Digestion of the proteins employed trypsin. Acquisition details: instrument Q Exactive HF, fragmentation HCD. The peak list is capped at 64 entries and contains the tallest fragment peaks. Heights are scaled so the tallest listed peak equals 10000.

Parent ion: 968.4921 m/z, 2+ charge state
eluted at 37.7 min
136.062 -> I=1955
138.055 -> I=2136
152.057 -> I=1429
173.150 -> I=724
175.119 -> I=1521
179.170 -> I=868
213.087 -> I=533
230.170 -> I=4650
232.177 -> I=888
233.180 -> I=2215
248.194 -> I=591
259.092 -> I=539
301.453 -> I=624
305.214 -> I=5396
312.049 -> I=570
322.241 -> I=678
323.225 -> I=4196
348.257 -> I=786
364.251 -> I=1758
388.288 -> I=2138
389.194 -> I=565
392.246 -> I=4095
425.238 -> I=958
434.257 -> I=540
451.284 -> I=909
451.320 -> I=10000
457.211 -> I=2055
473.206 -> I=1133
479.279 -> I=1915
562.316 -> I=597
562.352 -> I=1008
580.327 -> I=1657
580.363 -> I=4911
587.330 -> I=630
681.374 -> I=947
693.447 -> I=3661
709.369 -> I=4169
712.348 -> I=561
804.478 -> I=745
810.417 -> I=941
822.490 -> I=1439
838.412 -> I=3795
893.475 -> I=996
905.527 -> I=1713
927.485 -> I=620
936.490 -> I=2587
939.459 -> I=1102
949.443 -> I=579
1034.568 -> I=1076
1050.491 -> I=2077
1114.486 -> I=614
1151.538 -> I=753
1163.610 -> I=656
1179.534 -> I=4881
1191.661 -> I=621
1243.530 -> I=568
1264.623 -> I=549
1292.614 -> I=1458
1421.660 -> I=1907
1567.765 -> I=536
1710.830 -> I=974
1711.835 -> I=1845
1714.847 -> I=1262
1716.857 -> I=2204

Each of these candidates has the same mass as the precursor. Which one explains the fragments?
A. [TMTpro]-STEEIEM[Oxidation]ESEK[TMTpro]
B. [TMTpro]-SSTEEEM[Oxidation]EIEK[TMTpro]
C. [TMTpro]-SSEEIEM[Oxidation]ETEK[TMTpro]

Best fit: B
Matching the b and y ions to the spectrum gives 3 for A, 11 for B and 4 for C.

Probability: 99%
Peak labels: [(451.320, "y1"), (580.363, "y2"), (693.447, "y3"), (822.490, "y4"), (392.246, "b1"), (479.279, "b2"), (580.327, "b3"), (709.369, "b4"), (838.412, "b5"), (1114.486, "b7"), (1243.530, "b8"), (562.352, "y2-H2O"), (804.478, "y4-H2O"), (905.527, "y5-CH4SO"), (1034.568, "y6-CH4SO"), (1163.610, "y7-CH4SO"), (562.316, "b3-H2O"), (949.443, "b6-H2O"), (1050.491, "b7-CH4SO"), (1179.534, "b8-CH4SO"), (1292.614, "b9-CH4SO"), (1421.660, "b10-CH4SO"), (364.251, "a1"), (451.284, "a2"), (681.374, "a4"), (810.417, "a5"), (936.490, "parent-CH4SO²⁺"), (305.214, "whole tag")]